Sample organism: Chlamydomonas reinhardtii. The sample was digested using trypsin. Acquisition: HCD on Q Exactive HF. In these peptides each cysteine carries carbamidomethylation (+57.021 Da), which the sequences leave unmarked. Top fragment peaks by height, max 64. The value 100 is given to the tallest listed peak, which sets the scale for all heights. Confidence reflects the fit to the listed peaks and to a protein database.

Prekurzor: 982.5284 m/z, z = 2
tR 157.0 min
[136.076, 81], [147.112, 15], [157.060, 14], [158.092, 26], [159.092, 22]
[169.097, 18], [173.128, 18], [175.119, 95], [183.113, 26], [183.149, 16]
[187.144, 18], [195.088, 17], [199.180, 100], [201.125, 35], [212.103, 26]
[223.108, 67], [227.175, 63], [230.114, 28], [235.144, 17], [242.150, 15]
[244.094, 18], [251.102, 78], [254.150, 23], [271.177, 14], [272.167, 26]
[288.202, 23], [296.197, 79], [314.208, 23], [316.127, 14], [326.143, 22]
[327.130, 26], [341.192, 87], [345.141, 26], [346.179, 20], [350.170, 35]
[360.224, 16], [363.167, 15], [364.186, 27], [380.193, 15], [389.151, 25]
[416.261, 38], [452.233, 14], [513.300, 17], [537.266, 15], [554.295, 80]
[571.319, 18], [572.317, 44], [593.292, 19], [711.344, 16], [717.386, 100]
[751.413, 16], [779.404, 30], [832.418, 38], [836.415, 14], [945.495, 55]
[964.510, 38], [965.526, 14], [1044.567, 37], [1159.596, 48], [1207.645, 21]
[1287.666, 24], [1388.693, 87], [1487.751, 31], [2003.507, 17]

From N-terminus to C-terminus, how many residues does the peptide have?
Its length is 17 residues.

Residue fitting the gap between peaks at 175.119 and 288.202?
Between the peaks lies a gap of 113.083, matching leucine or isoleucine (L/I), for which the residue mass is 113.084.

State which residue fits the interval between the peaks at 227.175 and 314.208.
Here the gap is 87.033, a match for serine (S) with its residue mass of 87.032.

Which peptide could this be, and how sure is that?
LISYVTQDVLDTAEQLR, probability 99%

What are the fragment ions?
| m/z | ion |
|---|---|
| 717.386 | y(6) |
| 199.180 | a(2) |
| 175.119 | y(1) |
| 1388.693 | y(12) |
| 136.076 | imm. Y |
| 296.197 | b(3)-H2O |
| 251.102 | internal SY |
| 223.108 | internal SY-CO |
| 227.175 | b(2) |
| 945.495 | y(8) |
| 1159.596 | y(10) |
| 832.418 | y(7) |
| 416.261 | y(3) |
| 1044.567 | y(9) |
| 350.170 | internal SYV |
| 1487.751 | y(13) |
| 230.114 | internal TQ |
| 364.186 | internal ISY |
| 158.092 | y(1)-NH3 |
| 327.130 | internal TQD-H2O |
| 212.103 | internal TQ-H2O |
| 345.141 | internal TQD |
| 1287.666 | y(11) |
| 314.208 | b(3) |
| 288.202 | y(2) |
| 244.094 | internal QD |
| 242.150 | internal QL |
| 271.177 | y(2)-NH3 |

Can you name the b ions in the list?
b2 and b3.

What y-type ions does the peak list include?
y1, y2, y3, y6, y7, y8, y9, y10, y11, y12 and y13.

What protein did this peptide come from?
Dynein regulatory complex protein 10 (DRC10, A8J0N6), residues 22 to 38.